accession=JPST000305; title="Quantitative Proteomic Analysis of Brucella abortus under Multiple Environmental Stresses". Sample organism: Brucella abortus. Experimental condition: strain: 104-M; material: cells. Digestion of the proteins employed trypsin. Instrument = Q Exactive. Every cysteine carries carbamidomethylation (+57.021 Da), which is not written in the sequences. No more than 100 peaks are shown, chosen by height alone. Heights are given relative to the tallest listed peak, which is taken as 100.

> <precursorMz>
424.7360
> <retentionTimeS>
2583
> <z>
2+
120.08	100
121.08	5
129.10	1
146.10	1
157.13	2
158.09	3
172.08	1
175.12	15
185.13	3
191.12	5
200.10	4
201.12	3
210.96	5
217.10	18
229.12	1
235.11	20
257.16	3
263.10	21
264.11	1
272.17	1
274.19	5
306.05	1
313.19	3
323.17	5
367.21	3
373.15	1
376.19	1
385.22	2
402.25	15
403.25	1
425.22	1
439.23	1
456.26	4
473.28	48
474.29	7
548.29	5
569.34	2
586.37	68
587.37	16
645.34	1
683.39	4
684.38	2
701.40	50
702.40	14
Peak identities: 120.08 = immonium F, 121.08 = immonium F+i, 157.13 = internal LA-CO, 158.09 = y1-NH3, 175.12 = y1, 185.13 = internal LA, 200.10 = internal AQ, 201.12 = internal DL-CO, 229.12 = internal DL, 235.11 = a2, 257.16 = y2-NH3, 263.10 = b2, 264.11 = b2+i, 274.19 = y2, 313.19 = internal LAQ, 376.19 = b3, 385.22 = y3-NH3, 456.26 = y4-NH3, 473.28 = y4, 474.29 = y4+i, 569.34 = y5-NH3, 586.37 = y5, 587.37 = y5+i, 683.39 = y6-H2O, 684.38 = y6-NH3, 701.40 = y6, 702.40 = y6+i
Potential peptides:
- FDLAQVR: 0.99
Elemental formula: C38H61N11O11; Calculated monoisotopic mass: 847.4552 Da; Intensity explained: 86%; Cleavages seen: 5 of 6; Protein: Thioredoxin (trx-2, Q579B4); Position in protein: 264-270; Measured neutral mass: 847.457 Da